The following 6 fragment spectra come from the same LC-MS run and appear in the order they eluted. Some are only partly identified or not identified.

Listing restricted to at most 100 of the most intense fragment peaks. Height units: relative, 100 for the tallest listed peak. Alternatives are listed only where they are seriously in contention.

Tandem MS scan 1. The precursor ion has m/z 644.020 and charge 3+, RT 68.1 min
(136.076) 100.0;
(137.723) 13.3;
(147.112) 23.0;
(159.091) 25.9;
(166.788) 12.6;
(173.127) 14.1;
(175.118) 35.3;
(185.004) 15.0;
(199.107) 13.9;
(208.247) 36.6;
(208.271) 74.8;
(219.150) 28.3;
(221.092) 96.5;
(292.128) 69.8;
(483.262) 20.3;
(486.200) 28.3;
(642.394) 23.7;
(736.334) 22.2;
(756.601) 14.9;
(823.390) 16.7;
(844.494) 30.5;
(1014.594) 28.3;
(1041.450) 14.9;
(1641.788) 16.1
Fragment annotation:
- y1+ +R, 175.118
- y5+, 642.394
- y7+ +TT, 844.494
- y9+ +AV, 1014.594
- b2+ +YG, 221.092
- b3+ +A, 292.128
- internal TP, 199.107
- immonium Y, 136.076
Interpretation: YGALPDQGIAVTTPELKR via the M+1 peak, probable, 90%
Bonds covered: 6 of 17
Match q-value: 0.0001
Protein's organism: Felis catus
Order not fixed by the main ion series: Y1-G2, L4-I9, A10-V11, P14-K17

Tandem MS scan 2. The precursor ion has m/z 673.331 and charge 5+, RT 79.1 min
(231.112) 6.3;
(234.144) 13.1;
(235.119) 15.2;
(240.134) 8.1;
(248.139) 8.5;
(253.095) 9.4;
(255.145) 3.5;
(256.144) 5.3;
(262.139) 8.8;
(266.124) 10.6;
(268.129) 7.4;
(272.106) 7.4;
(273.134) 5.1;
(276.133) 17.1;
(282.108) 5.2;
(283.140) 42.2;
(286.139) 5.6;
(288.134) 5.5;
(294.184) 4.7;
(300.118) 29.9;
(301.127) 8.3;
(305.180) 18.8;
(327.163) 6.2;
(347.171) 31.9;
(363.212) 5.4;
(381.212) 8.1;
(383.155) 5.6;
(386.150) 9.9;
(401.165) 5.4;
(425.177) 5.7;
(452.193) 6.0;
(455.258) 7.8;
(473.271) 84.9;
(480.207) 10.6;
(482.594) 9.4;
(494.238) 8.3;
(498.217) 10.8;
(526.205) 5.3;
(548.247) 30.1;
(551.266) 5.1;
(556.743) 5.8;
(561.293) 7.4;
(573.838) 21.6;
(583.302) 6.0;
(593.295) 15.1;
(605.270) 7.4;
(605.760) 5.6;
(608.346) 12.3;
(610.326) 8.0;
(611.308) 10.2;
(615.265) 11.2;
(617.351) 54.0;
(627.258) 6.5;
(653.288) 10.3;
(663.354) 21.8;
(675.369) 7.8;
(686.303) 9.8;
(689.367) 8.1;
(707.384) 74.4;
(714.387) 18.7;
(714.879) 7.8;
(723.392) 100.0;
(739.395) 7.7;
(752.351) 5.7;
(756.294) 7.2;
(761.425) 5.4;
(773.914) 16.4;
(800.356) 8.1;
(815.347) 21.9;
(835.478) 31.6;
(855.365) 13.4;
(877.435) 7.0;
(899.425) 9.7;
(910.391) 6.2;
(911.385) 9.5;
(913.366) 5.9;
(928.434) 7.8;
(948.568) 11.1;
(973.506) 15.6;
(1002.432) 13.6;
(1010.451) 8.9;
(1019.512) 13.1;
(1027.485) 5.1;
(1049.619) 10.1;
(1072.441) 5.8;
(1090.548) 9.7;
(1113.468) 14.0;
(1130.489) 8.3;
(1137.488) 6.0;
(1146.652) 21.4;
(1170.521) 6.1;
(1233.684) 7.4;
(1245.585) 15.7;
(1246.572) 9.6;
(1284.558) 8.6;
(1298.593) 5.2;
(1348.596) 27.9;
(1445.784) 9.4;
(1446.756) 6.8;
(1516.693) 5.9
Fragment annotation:
- y2+ +SK, 234.144
- y3+ +A, 305.180
- y5+ +PA, 473.271
- y6+ +H, 610.326
- y7+ +P, 707.384
- y8+ +K, 835.478
- y9+ +I, 948.568
- y10+ +T, 1049.619
- y11+ +P, 1146.652
- y11++, 573.838
- y12+ +S, 1233.684
- y12++, 617.351
- y14+ +PD, 1445.784
- y14++, 723.392
- y14+++, 482.594
- y15++ +T, 773.914
- b3+ +AFQ, 347.171
- b4+ +F, 494.238
- b11+, 1245.585
- b12+ +C, 1348.596
- b14+ +PA, 1516.693
- y5-H2O+, 455.258
- y6-NH3+, 593.295
- y7-H2O+, 689.367
- y12-H2O++, 608.346
- y14-H2O++, 714.387
- y14-NH3++, 714.879
- internal PH, 235.119
- internal PAA, 240.134
- internal FQ-CO, 248.139
- internal GEV-H2O, 268.129
- internal CPA, 272.106
- internal NW-CO, 273.134
- internal FQ, 276.133
- internal PDS-H2O, 282.108
- internal PAN, 283.140
- internal GEV, 286.139
- internal WT, 288.134
- internal PDS, 300.118
- internal NW, 301.127
- internal PAAS, 327.163
- internal KPH, 363.212
- internal CPAN, 386.150
- internal TPDS, 401.165
- internal ETHG, 425.177
- internal PDSPT, 498.217
Interpretation: AFQFVETHGEVCPANWTPDSPTIKPHPAASK, secure, 99%
Bonds covered: 17 of 30
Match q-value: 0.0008
Protein's organism: Felis catus
Order not fixed by the main ion series: A1-Q3, V5-V11, P13-A14, N15-W16, P18-D19, P27-A28, S30-K31

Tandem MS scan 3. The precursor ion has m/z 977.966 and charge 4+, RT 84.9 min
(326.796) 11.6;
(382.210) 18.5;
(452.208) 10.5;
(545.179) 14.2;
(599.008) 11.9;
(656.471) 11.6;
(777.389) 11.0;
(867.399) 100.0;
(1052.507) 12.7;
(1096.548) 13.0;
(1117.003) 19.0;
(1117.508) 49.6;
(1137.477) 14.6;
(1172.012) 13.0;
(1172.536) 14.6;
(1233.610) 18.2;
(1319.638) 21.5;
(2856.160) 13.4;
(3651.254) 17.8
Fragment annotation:
- y9+, 867.399
- y11+ +TK, 1096.548
- y12+ +H, 1233.610
- y21++, 1117.003
- b8+, 777.389
- b11+ +SST, 1052.507
- b14+ +PAV, 1319.638
- y22-H2O++, 1172.012
- y22-NH3++, 1172.536
- b5-H2O+, 452.208
- internal PAVN, 382.210
- y21++ isotope, 1117.508
Interpretation: SPSPTVHASSTPAVNIQPDVSGGWDWHTKPGSFGMGSK via the M+2 peak, uncertain, 45%; or SPSPTVHASSTPAVN(deam)IQPDVSGGWDWHTKPGSFGMGSK via the M+1 peak, outside chance, 10%
Either deamidation, or the instrument picked a heavier isotope.

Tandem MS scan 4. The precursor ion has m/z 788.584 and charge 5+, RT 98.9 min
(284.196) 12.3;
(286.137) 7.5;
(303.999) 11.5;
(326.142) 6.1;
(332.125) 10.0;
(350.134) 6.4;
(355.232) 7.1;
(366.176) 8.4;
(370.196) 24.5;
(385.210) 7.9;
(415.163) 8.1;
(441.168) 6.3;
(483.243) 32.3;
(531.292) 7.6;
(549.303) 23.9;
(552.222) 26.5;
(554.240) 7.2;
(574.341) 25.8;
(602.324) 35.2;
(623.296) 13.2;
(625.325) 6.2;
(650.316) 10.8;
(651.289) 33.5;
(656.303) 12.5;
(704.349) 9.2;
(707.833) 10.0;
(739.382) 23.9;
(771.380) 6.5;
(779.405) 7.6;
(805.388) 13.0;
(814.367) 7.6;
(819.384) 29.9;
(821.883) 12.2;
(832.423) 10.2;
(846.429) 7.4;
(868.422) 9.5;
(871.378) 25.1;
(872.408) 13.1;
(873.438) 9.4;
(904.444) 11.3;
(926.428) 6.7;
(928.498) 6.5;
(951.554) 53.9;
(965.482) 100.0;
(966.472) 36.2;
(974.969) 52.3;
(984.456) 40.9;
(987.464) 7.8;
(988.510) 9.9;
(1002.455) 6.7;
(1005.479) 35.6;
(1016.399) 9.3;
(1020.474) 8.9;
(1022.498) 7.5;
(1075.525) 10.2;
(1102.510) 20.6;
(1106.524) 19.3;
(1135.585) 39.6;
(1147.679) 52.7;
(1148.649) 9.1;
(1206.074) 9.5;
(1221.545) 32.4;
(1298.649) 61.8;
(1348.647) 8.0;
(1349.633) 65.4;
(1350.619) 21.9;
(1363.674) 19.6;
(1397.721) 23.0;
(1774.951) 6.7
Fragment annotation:
- y4+, 531.292
- y5+ +A, 602.324
- y6+ +H, 739.382
- y6++, 370.196
- y7+ +E, 868.422
- y8+ +P, 965.482
- y8++, 483.243
- y10+ +GI, 1135.585
- y11+ +Y, 1298.649
- y12+ +V, 1397.721
- y14++ +EH, 832.423
- y16++ +GM, 926.428
- y17++ +P, 974.969
- y17+++, 650.316
- y21++, 1206.074
- b3+ +THS, 326.142
- b4+ +D, 441.168
- b6+ +SK, 656.303
- b14++, 707.833
- b16++ +LD, 821.883
- y17-NH3++, 966.472
- y18-H2O++, 1022.498
- internal PTS, 286.137
- internal DFS-H2O, 332.125
- internal DFS, 350.134
- internal EHV, 366.176
- internal PTSV, 385.210
- internal PGME, 415.163
- internal PGMEH, 552.222
- internal PGMEHV, 651.289
Interpretation: THSDSKPYGPTSVGLDFSLPGMEHVYGIPEHAENLR via the M+1 peak, probable, 90%
Bonds covered: 17 of 35
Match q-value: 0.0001
Protein's organism: Felis catus
Order not fixed by the main ion series: T1-S3, S5-K6, P7-G14, F17-L19, G21-M22, E23-H24, G27-I28, E33-R36

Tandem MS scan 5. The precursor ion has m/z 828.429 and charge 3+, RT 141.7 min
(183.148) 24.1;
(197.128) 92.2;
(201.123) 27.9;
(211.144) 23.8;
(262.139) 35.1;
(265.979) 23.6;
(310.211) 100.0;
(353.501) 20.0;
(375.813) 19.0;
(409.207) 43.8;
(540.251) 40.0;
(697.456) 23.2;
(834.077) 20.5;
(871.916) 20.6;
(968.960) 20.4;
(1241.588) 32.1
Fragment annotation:
- y2+ +DK, 262.139
- y3+ +F, 409.207
- y4+ +M, 540.251
- y11+, 1241.588
- b2+ +IP, 211.144
- b3+ +V, 310.211
- a2+, 183.148
- internal PV, 197.128
- internal VT, 201.123
Interpretation: IPVLYGEVEKLDESAVTVMFDK via the M+1 peak, probable, 90%
Bonds covered: 6 of 21
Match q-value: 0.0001
Protein's organism: Felis catus
Order not fixed by the main ion series: I1-P2, L4-L11, D12-V18, D21-K22

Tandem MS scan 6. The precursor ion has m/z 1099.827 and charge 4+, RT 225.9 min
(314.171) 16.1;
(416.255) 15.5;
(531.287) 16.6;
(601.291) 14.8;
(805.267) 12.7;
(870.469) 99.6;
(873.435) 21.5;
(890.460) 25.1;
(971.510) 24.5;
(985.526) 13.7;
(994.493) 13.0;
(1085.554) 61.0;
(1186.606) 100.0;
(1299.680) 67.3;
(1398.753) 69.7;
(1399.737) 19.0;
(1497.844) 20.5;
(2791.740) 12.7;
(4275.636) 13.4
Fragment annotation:
- y3+ +QLR, 416.255
- y4+ +D, 531.287
- y7+ +PLE, 870.469
- y8+ +T, 971.510
- y9+ +N, 1085.554
- y10+ +T, 1186.606
- y11+ +L, 1299.680
- y12+ +V, 1398.753
- y13+ +V, 1497.844
- b3+ +LAE, 314.171
- b8+, 890.460
- b8-NH3+, 873.435
Interpretation: LAELNSYVPVSAYTGPLVEDFLSGFQVVVLTNTPLEDQLR via the M+2 peak, probable, 85%
Bonds covered: 11 of 39
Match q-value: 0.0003
Protein's organism: Felis catus
Order not fixed by the main ion series: L1-E3, L4-V8, P9-V27, P34-E36, Q38-R40

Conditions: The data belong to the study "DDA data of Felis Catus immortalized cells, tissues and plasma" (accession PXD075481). This one is from Felis catus. Conditions of this sample: material: brain tissue; health: healthy. The protease used was trypsin. The peptide ions were fragmented by HCD; the mass spectrometer was Q Exactive HF.